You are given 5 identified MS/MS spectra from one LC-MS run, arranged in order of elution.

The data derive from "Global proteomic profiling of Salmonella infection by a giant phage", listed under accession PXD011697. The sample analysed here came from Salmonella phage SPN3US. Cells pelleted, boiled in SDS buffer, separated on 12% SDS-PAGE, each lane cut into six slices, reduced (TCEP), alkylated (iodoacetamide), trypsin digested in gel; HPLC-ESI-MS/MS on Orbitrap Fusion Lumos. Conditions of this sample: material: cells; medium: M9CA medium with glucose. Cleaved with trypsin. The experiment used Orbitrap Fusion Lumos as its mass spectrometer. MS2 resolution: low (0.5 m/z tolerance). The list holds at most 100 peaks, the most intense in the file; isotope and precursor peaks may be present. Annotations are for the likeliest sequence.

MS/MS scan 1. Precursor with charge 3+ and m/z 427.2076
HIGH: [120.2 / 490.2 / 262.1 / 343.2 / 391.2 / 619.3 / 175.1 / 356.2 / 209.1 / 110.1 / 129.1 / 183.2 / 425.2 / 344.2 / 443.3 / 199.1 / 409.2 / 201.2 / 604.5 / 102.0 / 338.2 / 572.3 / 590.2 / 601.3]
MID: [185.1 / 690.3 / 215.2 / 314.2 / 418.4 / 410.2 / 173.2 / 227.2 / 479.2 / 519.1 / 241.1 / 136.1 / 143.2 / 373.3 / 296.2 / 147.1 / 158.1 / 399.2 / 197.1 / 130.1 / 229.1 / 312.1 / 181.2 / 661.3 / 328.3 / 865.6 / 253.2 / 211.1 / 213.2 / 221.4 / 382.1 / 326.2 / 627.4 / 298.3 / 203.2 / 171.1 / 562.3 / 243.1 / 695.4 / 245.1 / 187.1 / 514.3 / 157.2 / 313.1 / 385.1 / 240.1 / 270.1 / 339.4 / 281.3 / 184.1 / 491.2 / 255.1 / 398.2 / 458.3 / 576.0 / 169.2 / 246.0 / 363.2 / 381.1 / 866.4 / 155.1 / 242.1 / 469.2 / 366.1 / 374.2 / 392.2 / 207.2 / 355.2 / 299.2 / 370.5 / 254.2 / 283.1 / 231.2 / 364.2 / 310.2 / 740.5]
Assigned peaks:
ion	m/z
Imm-H	110.1
Imm-F	120.2
y1-NH3	158.1
y1	175.1
b2	209.1
y2	262.1
y5++	310.2
b3	356.2
y3	391.2
y3 isotope	392.2
b4-H2O	425.2
b4	443.3
y4	490.2
y4 isotope	491.2
b5	590.2
y5	619.3
b6	661.3
y6	690.3
Best candidate: HAFSFAEVESR, 99%
Precursor error: +1.3 ppm
Measured neutral mass: 1278.601 Da

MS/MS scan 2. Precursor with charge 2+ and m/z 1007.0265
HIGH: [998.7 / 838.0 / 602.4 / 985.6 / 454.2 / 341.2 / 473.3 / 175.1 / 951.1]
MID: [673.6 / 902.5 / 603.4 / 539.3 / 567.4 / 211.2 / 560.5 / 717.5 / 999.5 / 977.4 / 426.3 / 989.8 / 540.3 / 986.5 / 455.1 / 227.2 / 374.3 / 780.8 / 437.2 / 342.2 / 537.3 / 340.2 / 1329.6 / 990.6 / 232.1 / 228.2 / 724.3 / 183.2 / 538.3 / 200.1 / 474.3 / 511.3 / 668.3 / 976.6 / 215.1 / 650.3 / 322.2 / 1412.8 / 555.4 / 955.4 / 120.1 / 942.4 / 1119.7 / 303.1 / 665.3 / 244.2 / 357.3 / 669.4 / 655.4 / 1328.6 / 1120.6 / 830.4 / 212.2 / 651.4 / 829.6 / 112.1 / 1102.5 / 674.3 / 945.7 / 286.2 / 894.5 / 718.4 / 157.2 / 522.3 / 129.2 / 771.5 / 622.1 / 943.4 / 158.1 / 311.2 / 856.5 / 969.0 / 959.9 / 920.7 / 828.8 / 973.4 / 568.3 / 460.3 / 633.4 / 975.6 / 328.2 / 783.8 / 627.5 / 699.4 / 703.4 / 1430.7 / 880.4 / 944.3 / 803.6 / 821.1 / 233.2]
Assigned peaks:
ion	m/z
Imm-F	120.1
y1-H2O	157.2
y1	175.1
a2	183.2
b2	211.2
y2-NH3	215.1
y2	232.1
y3-NH3	286.2
y3	303.1
b3-H2O	322.2
b3	340.2
y4-NH3	357.3
y4	374.3
a4	426.3
b4-NH3	437.2
b4	454.2
b4 isotope	455.1
y5	473.3
y5 isotope	474.3
a5	539.3
y10++	560.5
b5	567.4
b5 isotope	568.3
y6	602.4
y6 isotope	603.4
b6-H2O	650.3
b6	668.3
y12++	673.6
y7-H2O	699.4
y7	717.5
y7 isotope	718.4
y8-NH3	856.5
b8	894.5
y10-NH3	1102.5
y10	1119.7
y10 isotope	1120.6
Best candidate: LPENITPEFVRDEVAAGR, 99%
Precursor error: +2.9 ppm
Measured neutral mass: 2012.038 Da

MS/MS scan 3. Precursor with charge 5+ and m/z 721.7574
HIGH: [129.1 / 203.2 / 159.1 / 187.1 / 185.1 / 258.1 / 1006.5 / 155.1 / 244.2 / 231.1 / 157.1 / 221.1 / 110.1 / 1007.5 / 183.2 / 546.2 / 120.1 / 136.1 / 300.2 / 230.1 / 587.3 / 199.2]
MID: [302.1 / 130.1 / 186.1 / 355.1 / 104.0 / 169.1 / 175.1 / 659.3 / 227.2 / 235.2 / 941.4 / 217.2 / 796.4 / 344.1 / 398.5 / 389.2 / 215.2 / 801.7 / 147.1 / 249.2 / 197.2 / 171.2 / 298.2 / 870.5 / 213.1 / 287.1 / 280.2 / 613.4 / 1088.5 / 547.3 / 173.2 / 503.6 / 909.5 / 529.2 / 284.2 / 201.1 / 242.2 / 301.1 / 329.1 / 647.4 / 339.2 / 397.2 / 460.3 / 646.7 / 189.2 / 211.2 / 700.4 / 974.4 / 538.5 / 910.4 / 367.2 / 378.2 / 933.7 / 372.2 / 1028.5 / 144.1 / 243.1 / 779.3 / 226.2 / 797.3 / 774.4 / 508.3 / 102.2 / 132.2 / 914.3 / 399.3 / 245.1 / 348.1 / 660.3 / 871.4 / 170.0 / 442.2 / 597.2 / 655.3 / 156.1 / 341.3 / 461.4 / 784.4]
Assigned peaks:
ion	m/z
Imm-M	104.0
Imm-H	110.1
Imm-Y	136.1
y1-H2O	157.1
Imm-W	159.1
y1	175.1
a2	203.2
b2	231.1
b3	302.1
y6	546.2
y6 isotope	547.3
y7	659.3
y7 isotope	660.3
y8	796.4
y8 isotope	797.3
y9	909.5
y10	1006.5
y10 isotope	1007.5
Best candidate: VMAWMMDTYSMNHGTTVTGVVTGKPIHLGGSLGR, 90%
Precursor error: +1.3 ppm
Measured neutral mass: 3603.751 Da

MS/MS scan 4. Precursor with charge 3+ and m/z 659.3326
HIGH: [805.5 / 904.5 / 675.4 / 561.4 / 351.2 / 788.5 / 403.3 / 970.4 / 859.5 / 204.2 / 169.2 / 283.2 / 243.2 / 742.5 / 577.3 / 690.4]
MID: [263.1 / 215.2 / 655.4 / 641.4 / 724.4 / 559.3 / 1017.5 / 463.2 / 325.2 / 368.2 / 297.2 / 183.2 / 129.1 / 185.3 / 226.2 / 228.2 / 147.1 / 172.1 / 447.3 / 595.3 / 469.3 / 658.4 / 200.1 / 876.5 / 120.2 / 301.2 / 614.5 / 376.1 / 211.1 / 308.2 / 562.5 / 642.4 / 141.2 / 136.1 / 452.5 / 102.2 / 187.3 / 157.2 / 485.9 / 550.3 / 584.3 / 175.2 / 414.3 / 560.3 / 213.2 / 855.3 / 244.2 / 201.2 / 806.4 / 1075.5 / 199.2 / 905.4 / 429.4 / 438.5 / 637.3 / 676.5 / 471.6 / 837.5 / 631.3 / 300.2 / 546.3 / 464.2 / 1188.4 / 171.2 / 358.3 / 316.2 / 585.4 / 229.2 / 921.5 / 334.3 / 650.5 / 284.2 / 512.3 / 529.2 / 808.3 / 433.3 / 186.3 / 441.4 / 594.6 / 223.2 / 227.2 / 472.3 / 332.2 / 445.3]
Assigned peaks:
ion	m/z
Imm-F	120.2
y1-H2O	129.1
a2	141.2
y1	147.1
b2	169.2
y2	204.2
b3	297.2
y3	351.2
b4	368.2
y4-NH3	447.3
b5	469.3
b10++	485.9
b11++	559.3
y5	561.4
y5 isotope	562.5
b7-H2O	637.3
b7	655.4
y6	675.4
y6 isotope	676.5
b8-H2O	724.4
b8	742.5
y7	788.5
y8	859.5
y17++	904.5
b10	970.4
Best candidate: APQATGESLDM[Oxidation]AINPIFGK, 98%
Precursor error: +2.0 ppm
Taxon: Salmonella phage
Measured neutral mass: 1974.976 Da

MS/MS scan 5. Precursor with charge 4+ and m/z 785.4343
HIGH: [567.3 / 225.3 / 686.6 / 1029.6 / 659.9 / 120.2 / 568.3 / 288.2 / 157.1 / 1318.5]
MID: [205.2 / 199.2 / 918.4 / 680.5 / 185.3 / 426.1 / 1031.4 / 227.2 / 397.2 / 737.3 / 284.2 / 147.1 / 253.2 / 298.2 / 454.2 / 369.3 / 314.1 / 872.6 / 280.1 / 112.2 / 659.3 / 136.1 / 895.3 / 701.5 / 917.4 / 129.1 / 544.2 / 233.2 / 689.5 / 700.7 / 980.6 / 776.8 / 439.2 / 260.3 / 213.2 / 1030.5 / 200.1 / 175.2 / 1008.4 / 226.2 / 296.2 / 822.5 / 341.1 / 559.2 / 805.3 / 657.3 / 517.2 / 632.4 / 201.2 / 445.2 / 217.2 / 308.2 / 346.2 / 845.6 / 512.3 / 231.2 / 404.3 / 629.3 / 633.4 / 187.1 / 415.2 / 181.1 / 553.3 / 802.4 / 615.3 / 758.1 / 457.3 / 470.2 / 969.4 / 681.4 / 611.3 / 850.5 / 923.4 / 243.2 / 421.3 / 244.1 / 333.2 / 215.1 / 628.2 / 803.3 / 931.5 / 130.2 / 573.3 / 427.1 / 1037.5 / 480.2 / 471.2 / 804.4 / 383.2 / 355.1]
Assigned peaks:
ion	m/z
y1-H2O	129.1
y1	147.1
a2	205.2
b2-H2O	215.1
b2	233.2
y2-NH3	243.2
y2	260.3
y4	470.2
b5-H2O	512.3
y5	567.3
y5 isotope	568.3
b6-H2O	611.3
b6	629.3
y6	680.5
y6 isotope	681.4
y19+++	686.6
y16++	872.6
b10 or b19++	969.4
y18++	980.6
y19++	1029.6
Best candidate: TMPTVVGPEGLPSETEIAQSLAHLLPPILK, 99%
Precursor error: +1.1 ppm
Measured neutral mass: 3137.708 Da